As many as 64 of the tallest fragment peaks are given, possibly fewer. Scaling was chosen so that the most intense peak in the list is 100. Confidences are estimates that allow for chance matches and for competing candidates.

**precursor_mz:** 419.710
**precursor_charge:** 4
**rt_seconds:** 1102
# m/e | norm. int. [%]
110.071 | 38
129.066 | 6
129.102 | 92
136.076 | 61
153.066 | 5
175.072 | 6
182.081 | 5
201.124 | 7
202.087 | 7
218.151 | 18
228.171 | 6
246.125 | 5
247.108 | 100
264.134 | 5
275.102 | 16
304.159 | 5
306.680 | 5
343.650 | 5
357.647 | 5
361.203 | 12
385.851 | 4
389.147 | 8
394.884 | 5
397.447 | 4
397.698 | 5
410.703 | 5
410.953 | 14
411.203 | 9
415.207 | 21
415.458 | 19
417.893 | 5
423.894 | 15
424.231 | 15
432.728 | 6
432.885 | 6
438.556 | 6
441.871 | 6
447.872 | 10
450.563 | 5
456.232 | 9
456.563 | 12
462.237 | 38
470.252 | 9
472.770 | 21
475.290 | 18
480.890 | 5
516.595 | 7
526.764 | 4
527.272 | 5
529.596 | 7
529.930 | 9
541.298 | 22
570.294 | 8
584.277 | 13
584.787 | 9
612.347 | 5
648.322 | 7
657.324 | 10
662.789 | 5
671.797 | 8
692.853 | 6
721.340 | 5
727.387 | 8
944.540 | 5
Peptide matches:
  QYDSTHGKFHGTVKA, probability 99%
Modified residues: none | Formula: C74H110N22O23 | Backbone bonds with an ion: 10 of 14 | Protein: Glyceraldehyde-3-phosphate dehydrogenase (GAPDH, P04406) | Position in protein: 48-62 | Species: Homo sapiens | Precursor neutral mass: 1674.811 Da | Residues the ladder does not order: G7-F9, G11-V13
Peak labels: 218.151 -> y2; 475.290 -> y5; 612.347 -> y6; 306.680 -> y6^2; 944.540 -> y9; 472.770 -> y9^2; 541.298 -> y10^2; 361.203 -> y10^3; 394.884 -> y11^3; 423.894 -> y12^3; 692.853 -> y13^2; 462.237 -> y13^3; 516.595 -> y14^3; 529.596 -> b14^3; 201.124 -> y2-17; 275.102 -> b2-17; 389.147 -> b3-18; 357.647 -> b6-18^2; 671.797 -> b12-17^2; 264.134 -> a2; 415.207 -> precursor-18^4; 415.458 -> precursor-17^4; 228.171 -> VK internal; 424.231 -> THGK internal; 470.252 -> HGKF internal; 110.071 -> Imm-H; 136.076 -> Imm-Y; 529.930 -> b14^3 M+1

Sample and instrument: Organisms in this study: Escherichia coli and Homo sapiens. The sample: strain: A549; material: cells. No protease digestion was performed before the peptides were measured. Fragmentation by HCD; spectra measured on Orbitrap Exploris 480.